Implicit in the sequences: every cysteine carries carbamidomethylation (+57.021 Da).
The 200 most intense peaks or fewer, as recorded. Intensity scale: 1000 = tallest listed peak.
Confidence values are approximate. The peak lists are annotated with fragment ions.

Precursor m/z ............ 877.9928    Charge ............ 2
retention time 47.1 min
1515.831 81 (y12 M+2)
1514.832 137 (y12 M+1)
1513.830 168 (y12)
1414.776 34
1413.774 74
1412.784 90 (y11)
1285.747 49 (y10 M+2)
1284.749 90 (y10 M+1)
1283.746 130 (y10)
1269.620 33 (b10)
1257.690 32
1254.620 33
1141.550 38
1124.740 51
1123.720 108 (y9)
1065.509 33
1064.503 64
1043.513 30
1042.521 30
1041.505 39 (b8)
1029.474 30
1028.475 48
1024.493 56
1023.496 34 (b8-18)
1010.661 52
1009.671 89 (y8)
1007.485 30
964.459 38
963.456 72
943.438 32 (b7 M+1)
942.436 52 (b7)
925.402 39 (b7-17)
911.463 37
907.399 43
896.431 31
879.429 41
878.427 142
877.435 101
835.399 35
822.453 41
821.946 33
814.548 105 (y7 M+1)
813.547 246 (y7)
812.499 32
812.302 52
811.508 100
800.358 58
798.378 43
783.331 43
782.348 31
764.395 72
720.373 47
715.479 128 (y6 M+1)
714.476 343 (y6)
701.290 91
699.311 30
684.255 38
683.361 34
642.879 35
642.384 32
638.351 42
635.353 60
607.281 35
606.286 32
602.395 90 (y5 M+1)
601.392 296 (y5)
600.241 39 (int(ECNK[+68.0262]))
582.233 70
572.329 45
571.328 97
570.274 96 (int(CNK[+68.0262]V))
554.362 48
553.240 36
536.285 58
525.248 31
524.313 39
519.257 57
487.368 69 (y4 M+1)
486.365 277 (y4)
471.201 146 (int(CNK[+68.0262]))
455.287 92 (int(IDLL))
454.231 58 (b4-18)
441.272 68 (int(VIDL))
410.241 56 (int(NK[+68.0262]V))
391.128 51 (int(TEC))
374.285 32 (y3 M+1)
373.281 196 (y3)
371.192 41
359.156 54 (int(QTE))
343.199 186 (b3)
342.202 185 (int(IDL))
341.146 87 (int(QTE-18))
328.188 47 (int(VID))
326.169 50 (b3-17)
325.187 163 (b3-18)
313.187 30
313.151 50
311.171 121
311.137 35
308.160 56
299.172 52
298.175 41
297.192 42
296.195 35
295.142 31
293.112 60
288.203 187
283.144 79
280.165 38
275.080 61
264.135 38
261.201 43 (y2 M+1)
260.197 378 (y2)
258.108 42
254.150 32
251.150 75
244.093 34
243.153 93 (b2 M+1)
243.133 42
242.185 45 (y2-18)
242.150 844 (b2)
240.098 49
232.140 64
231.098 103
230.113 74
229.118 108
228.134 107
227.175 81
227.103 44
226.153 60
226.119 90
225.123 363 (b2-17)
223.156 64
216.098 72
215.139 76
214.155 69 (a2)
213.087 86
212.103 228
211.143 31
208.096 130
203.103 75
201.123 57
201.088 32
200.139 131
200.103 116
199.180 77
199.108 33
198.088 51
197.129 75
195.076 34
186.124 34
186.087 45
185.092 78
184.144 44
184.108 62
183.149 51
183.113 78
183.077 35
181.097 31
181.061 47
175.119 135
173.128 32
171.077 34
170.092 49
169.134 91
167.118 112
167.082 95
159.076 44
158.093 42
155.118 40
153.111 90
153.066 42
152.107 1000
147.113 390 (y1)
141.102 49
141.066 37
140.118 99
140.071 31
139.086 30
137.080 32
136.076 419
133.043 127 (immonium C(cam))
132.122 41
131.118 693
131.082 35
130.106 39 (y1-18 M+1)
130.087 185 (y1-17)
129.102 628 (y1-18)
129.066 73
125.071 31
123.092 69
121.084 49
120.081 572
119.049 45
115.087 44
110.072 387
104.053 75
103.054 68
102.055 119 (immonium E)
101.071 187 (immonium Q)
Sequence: LQTECNK[+68.0262]VIDLLIK - high
Modifications: crotonylation on K7 | Monoisotopic mass: 1753.9648 Da | Mass error: +3.6 ppm | Explained intensity: 41% | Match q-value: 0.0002 | Source protein: N-acetylneuraminate lyase (nanA, P0A6L5) | Species: Escherichia coli | Measured neutral mass: 1753.971 Da | Stretches of unproven order: L1-Q2

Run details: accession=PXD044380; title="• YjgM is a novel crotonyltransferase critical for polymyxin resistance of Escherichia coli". The sample comes from Escherichia coli. Sample conditions: material: whole-cell protein; genotype: wild type; extract: crotonyl-lysine peptide enrichment. Enzymatic digestion was performed using trypsin. Spectra were recorded on Q Exactive using HCD fragmentation.